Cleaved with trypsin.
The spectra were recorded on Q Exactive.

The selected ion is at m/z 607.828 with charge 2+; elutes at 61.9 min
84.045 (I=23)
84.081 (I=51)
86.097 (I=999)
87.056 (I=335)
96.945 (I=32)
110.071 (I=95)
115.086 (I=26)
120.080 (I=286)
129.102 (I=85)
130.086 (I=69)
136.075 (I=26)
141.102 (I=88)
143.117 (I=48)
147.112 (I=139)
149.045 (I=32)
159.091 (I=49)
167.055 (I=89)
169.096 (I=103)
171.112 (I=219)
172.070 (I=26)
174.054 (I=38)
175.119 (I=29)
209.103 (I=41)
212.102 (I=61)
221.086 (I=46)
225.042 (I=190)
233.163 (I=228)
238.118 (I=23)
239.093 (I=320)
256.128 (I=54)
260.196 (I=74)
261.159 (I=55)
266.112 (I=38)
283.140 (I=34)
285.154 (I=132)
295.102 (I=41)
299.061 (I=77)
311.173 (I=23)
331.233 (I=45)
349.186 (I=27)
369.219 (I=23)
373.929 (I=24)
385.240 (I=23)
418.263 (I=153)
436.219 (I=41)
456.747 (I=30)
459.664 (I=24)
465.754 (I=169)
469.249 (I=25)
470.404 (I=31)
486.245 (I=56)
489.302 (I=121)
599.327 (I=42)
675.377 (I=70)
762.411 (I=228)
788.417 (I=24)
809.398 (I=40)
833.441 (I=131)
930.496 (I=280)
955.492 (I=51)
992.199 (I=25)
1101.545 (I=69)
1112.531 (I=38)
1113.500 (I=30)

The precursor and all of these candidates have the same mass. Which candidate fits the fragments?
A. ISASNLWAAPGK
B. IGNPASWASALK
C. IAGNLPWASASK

B fits best.

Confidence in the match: 99%
Peak annotations: y1 147.112, y2 260.196, y3 331.233, y4 418.263, y5 489.302, y6 675.377, y7 762.411, y8 833.441, y9 930.496, y9^2 465.754, b2 171.112, b3 285.154, y1-H2O 129.102, y1-NH3 130.086, y9-H2O^2 456.747, b5-NH3 436.219, a2 143.117, internal PA-CO 141.102, internal PA 169.096, internal GN 172.070, internal NP 212.102, internal PAS-H2O 238.118, internal PAS 256.128, internal NPA 283.140, immonium K-NH3 84.081, immonium L/I 86.097, immonium N 87.056, immonium W 159.091